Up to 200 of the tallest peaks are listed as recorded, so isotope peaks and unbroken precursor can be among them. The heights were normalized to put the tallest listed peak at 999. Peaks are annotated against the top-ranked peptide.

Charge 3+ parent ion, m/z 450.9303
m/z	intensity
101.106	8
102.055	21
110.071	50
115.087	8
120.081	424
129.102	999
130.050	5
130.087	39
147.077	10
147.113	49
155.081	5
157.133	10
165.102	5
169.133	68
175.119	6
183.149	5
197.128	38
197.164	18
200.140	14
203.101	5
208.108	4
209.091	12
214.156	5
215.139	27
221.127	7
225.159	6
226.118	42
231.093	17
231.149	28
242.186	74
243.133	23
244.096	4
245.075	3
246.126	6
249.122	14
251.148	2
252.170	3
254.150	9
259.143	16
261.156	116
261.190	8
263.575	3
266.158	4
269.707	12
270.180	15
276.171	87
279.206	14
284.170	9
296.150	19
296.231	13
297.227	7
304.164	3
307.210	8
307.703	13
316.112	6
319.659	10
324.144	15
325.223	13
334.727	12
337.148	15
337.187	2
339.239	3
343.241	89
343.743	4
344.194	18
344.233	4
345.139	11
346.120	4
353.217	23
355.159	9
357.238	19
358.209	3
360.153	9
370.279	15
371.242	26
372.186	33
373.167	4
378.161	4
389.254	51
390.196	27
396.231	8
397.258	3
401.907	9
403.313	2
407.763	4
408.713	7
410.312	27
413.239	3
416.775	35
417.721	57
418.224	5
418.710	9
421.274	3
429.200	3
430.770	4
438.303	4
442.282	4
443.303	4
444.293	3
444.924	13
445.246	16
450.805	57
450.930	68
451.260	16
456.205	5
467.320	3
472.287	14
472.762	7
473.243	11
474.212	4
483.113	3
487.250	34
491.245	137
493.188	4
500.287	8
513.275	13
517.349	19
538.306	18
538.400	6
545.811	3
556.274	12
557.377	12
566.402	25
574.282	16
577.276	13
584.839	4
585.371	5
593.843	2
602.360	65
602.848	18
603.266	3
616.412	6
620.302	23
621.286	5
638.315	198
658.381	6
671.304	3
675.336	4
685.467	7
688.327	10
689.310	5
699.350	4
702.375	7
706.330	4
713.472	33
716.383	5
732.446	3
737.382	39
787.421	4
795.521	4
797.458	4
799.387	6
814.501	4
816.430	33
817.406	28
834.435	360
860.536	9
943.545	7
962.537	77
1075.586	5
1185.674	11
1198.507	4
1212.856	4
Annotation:
147.113: y1 +K
261.156: y2 +N
390.196: y3 +E
491.245: y4 +T
246.126: y4^2
638.315: y5 +F
319.659: y5^2
737.382: y6 +V
834.435: y7 +P
417.721: y7^2
962.537: y8 +K
538.306: y9^2 +I
602.360: y10^2 +K
401.907: y10^3
276.171: b2 +FK
389.254: b3 +I
517.349: b4 +K
307.703: b5^2 +P
713.472: b6 +V
357.238: b6^2
860.536: b7 +F
430.770: b7^2
545.811: b9^2 +TE
129.102: y1-H2O
130.087: y1-NH3
372.186: y3-H2O
373.167: y3-NH3
620.302: y5-H2O
621.286: y5-NH3
816.430: y7-H2O
817.406: y7-NH3
408.713: y7-H2O^2
472.762: y8-H2O^2
259.143: b2-NH3
371.242: b3-H2O
472.287: b8-H2O^2
444.924: precursor-H2O^3
450.930: precursor^3
169.133: internal-PV-CO
197.128: internal-PV
221.127: internal-FT-CO
242.186: internal-KI
249.122: internal-FT
325.223: internal-KPV
339.239: internal-IKP
344.194: internal-PVF
345.139: internal-TEN
370.279: internal-KIK
445.246: internal-PVFT
688.327: internal-PVFTEN
101.106: immonium K
102.055: immonium E
120.081: immonium F
418.224: y7^2 13C
451.260: precursor^3 13C
Candidate: FKIKPVFTENK
Certainty: very high, 99%
Mods: none | Formula: C65H103N15O16 | Mass error: -1.2 ppm | Share of listed intensity explained: 76% | Bonds covered: 10 of 10 | Species: Sordaria macrospora | Order not fixed by the main ion series: none

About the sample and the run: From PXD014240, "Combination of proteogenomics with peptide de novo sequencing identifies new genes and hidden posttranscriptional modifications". Organism of origin: Sordaria macrospora. Proteolysis was carried out with trypsin.